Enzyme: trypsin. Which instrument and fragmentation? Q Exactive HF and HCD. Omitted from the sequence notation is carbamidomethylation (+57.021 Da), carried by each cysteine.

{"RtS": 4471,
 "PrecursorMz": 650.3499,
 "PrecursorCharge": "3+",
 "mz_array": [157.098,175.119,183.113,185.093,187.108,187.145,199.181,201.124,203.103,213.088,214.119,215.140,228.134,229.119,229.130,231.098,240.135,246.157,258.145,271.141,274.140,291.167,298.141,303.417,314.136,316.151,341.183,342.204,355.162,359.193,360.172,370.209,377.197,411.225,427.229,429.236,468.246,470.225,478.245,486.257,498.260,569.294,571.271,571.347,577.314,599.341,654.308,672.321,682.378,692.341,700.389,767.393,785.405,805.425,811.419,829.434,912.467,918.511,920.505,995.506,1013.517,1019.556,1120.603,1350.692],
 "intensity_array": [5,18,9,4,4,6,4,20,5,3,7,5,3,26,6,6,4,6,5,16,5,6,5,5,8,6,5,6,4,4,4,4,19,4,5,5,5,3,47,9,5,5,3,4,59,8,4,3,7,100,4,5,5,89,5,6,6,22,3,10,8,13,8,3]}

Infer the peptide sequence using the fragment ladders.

Precursor (3+) at m/z 650.3499: neutral mass 1948.028 Da.

y series from the C-terminal end, starting value H2O + H+ (19.018):
y1 175.119: +156.101 = R
y2 246.157: +71.038 = A
y3 377.197: +131.040 = M
y4 478.245: +101.048 = T
y5 577.314: +99.069 = V
y6 692.341: +115.027 = D
y7 805.425: +113.084 = L/I
y8 918.511: +113.086 = L/I
y9 1019.556: +101.045 = T
y10 1120.603: +101.047 = T
y12 1350.692: +230.089 = a mass that would fit E + T, or M + V
MH+ minus the last y ion: 598.34 = an unresolved gap

b series, N-terminal end first, starting from the mass of a proton (1.007):
b2 229.119: +228.112 = a mass that would fit D + L/I, or E + V, or M + P
b3 342.204: +113.085 = L/I
b4 429.236: +87.032 = S
b5 486.257: +57.021 = G
b6 599.341: +113.084 = L/I
b7 700.389: +101.048 = T
b8 829.434: +129.045 = E

Sequence with mass gaps: [228.112]LSGLTETTLLDVTMAR. L = Leu or Ile.

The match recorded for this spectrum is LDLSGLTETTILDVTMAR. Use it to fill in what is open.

LD weighs 228.111, for the gap of 228.112.
The whole peptide comes to 1948.019 Da, against 1948.028 measured.

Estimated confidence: 0.99
What each peak is:
y1: 175.12
int. TT-H2O: 185.09
int. LT-CO: 187.15
a2: 201.12
int. TT: 203.10
int. TE-H2O: 213.09
int. LT: 215.14
b2: 229.12
y2-NH3: 229.13
int. TE: 231.10
int. LSG-H2O: 240.14
y2: 246.16
int. LSG: 258.15
int. DLS-H2O: 298.14
int. DLS: 316.15
b3: 342.20
int. SGLT: 359.19
y3-NH3: 360.17
y3: 377.20
b4-H2O: 411.23
b4: 429.24
b5-H2O: 468.25
y4: 478.25
b5: 486.26
a6: 571.35
y5: 577.31
b6: 599.34
b7-H2O: 682.38
y6: 692.34
b7: 700.39
y7: 805.43
b8-H2O: 811.42
b8: 829.43
b9-H2O: 912.47
y8: 918.51
b10-H2O: 1013.52
y9: 1019.56
y10: 1120.60
y12: 1350.69